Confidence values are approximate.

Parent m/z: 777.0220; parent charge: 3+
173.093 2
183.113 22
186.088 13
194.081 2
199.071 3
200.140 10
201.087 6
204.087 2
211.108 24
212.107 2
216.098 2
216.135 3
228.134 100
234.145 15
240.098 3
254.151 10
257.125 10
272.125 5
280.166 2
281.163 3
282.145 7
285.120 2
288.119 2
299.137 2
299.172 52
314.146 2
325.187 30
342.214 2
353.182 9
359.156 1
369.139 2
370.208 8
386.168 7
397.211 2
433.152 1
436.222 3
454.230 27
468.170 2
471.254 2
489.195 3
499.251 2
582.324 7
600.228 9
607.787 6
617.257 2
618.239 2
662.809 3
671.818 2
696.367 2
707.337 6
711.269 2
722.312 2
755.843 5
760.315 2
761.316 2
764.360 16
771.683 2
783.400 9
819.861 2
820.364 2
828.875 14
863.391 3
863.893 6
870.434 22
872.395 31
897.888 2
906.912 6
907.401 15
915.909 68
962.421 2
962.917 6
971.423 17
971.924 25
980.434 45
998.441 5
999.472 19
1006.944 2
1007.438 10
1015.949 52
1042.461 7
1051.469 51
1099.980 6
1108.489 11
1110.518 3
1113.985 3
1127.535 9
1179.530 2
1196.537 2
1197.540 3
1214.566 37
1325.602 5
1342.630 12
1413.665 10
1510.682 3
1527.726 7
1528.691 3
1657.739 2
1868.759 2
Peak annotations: internal AE-CO at 173.093; internal NA at 186.088; a(2)+ at 200.140; internal AE at 201.087; b(2)-NH3+ at 211.108; internal QS at 216.098; y(2)-H2O+ at 216.135; b(2)+ at 228.134; y(2)+ at 234.145; internal NAA at 257.125; internal AAE at 272.125; b(3)-H2O+ at 281.163; b(3)-NH3+ at 282.145; internal AES at 288.119; b(3)+ at 299.172; internal NAQ at 314.146; a(4)+ at 342.214; b(4)-NH3+ at 353.182; internal AAES at 359.156; b(4)+ at 370.208; internal NAAE at 386.168; y(3)+ at 397.211; y(4)-H2O+ at 436.222; y(4)+ at 454.230; a(5)+ at 471.254; b(5)+ at 499.251; y(5)+ at 582.324; y(11)++ at 607.787; y(12)-H2O++ at 662.809; y(12)++ at 671.818; y(6)+ at 696.367; y(13)++ at 707.337; y(14)-NH3++ at 755.843; y(14)++ at 764.360; y(7)+ at 783.400; y(15)-NH3++ at 820.364; y(15)++ at 828.875; y(16)-H2O++ at 863.391; y(16)-H2O++ M+1 at 863.893; y(8)+ at 870.434; y(16)++ at 872.395; y(17)-H2O++ at 906.912; y(17)-NH3++ at 907.401; y(17)++ at 915.909; y(18)-H2O++ at 971.423; y(18)-NH3++ at 971.924; y(18)++ at 980.434; y(9)+ at 999.472; y(19)-H2O++ at 1006.944; y(19)-NH3++ at 1007.438; y(19)++ at 1015.949; y(20)-H2O++ at 1042.461; y(20)++ at 1051.469; y(21)-NH3++ at 1099.980; y(21)++ at 1108.489; y(10)-NH3+ at 1110.518; y(10)+ at 1127.535; y(11)-NH3+ at 1197.540; y(11)+ at 1214.566; y(12)-NH3+ at 1325.602; y(12)+ at 1342.630; y(13)+ at 1413.665; y(14)-NH3+ at 1510.682
Peptide call: LNAAESSENAQSQESSNKGYSK (near certain, 99%)
Modifications: none | Calculated monoisotopic mass: 2328.0466 Da | Bond coverage: 20 of 21 | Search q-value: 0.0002 | Neutral mass: 2328.044 Da | Order not shown by the fragments: S21-K22

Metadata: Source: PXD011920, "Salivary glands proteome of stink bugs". The sample: material: salivary glands (mature females); extract: soluble protein, trypsin digest. For digestion, trypsin was used. Analysis was carried out on Q Exactive Plus.